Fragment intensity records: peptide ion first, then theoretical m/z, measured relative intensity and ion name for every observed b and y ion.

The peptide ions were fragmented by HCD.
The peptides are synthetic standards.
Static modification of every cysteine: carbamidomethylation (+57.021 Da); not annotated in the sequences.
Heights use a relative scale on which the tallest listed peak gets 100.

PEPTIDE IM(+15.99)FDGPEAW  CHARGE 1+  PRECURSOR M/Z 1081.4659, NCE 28
(205.097 6) y1+
(261.127 59) b2+
(276.134 13) y2+
(405.177 2) y3+
(408.195 20) b3+
(502.230 100) y4+
(523.222 42) b4+
(559.251 75) y5+
(580.244 26) b5+
(674.278 17) y6+
(677.296 5) b6+
(806.339 47) b7+
(821.346 58) y7+
(877.376 90) b8+
(968.382 7) y8+

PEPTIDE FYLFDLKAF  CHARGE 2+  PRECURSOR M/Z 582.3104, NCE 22
(166.086 10) y1+
(237.123 8) y2+
(311.139 85) b2+
(365.218 7) y3+
(424.223 27) b3+
(427.245 9) y7++
(478.302 9) y4+
(499.771 4) b8++
(508.776 4) y8++
(571.292 3) b4+
(593.329 23) y5+
(686.318 4) b5+
(740.398 65) y6+
(799.403 4) b6+
(853.482 100) y7+
(927.497 3) b7+
(998.535 10) b8+
(1016.545 9) y8+

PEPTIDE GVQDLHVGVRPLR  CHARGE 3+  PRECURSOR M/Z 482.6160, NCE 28
(157.097 12) b2+
(175.119 5) y1+
(285.156 4) b3+
(349.227 5) y6++
(385.256 1) y3+
(398.761 6) y7++
(400.183 2) b4+
(467.291 21) y8++
(523.833 31) y9++
(581.346 73) y10++
(636.365 6) b12++
(645.375 100) y11++
(650.326 6) b6+

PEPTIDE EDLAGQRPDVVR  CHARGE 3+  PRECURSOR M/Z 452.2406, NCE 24
(175.119 2) y1+
(245.077 6) b2+
(358.161 2) b3+
(371.222 8) y6++
(373.256 3) y3+
(435.251 7) y7++
(463.762 100) y8++
(499.281 81) y9++
(555.823 21) y10++
(585.336 4) y5+
(613.336 5) y11++

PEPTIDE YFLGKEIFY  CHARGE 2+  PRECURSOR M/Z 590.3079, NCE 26
(182.081 31) y1+
(311.139 62) b2+
(329.150 28) y2+
(424.223 6) b3+
(426.237 2) b7++
(435.242 3) y7++
(499.771 2) b8++
(508.776 2) y8++
(609.340 2) b5+
(699.371 4) y5+
(738.382 9) b6+
(756.393 49) y6+
(851.466 40) b7+
(869.477 100) y7+
(998.535 30) b8+
(1016.545 14) y8+

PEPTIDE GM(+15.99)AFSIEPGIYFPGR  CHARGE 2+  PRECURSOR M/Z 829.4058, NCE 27
(175.119 2) y1+
(205.064 25) b2+
(232.140 2) y2+
(276.101 44) b3+
(329.193 44) y3+
(423.170 13) b4+
(453.745 4) y8++
(476.262 20) y4+
(510.202 8) b5+
(623.286 8) b6+
(639.325 17) y5+
(727.377 1) y13++
(752.328 8) b7+
(809.430 4) y7+
(906.483 100) y8+
(1019.487 3) b10+
(1035.526 42) y9+
(1148.610 15) y10+
(1182.550 3) b11+
(1235.642 29) y11+
(1329.618 4) b12+
(1382.710 9) y12+
(1453.747 6) y13+

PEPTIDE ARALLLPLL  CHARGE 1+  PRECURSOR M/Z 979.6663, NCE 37
(228.146 39) b2+
(245.186 14) y2+
(299.183 32) b3+
(342.239 68) y3+
(412.267 45) b4+
(455.323 23) y4+
(525.351 100) b5+
(638.435 66) b6+
(848.572 18) b8+

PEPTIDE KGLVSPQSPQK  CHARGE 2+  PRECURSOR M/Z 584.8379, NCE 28
(147.113 19) y1+
(186.124 11) b2+
(275.171 4) y2+
(299.208 21) b3+
(342.687 2) y6++
(372.224 50) y3+
(398.276 53) b4+
(399.229 3) b8++
(459.256 17) y4+
(485.308 30) b5+
(492.280 1) y9++
(511.785 3) b10++
(582.361 2) b6+
(587.315 3) y5+
(684.367 69) y6+
(710.420 14) b7+
(771.400 100) y7+
(797.452 38) b8+
(870.468 42) y8+
(894.504 4) b9+
(983.552 16) y9+
(1022.563 24) b10+
(1040.573 76) y10+

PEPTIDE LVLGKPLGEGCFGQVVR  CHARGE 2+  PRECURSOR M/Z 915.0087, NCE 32
(175.119 6) y1+
(213.160 33) b2+
(274.187 2) y2+
(326.244 5) b3+
(373.256 1) y3+
(383.265 4) b4+
(511.360 4) b5+
(558.336 2) y5+
(608.413 2) b6+
(659.832 15) y12++
(705.404 2) y6+
(721.497 1) b7+
(723.880 7) y13++
(752.390 6) y14++
(808.932 9) y15++
(858.467 1) y16++
(865.435 4) y7+
(922.456 10) y8+
(1051.499 4) y9+
(1108.520 15) y10+
(1221.604 7) y11+
(1318.657 100) y12+
(1446.752 3) y13+
(1503.774 6) y14+
(1616.858 3) y15+

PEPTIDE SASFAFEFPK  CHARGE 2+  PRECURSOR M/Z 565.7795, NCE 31
(147.113 9) y1+
(159.076 58) b2+
(244.166 70) y2+
(246.108 25) b3+
(369.695 1) y6++
(391.234 31) y3+
(393.177 2) b4+
(443.229 3) y7++
(464.214 2) b5+
(486.745 1) y8++
(520.277 15) y4+
(667.345 59) y5+
(738.382 100) y6+
(885.451 37) y7+
(972.483 63) y8+
(1043.520 2) y9+

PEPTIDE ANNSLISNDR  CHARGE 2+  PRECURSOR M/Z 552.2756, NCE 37
(175.119 49) y1+
(186.087 31) b2+
(290.146 8) y2+
(300.130 6) b3+
(387.162 12) b4+
(404.189 10) y3+
(491.221 87) y4+
(500.246 2) b5+
(604.305 100) y5+
(700.362 1) b7+
(717.389 46) y6+
(804.421 35) y7+
(814.405 2) b8+
(918.464 24) y8+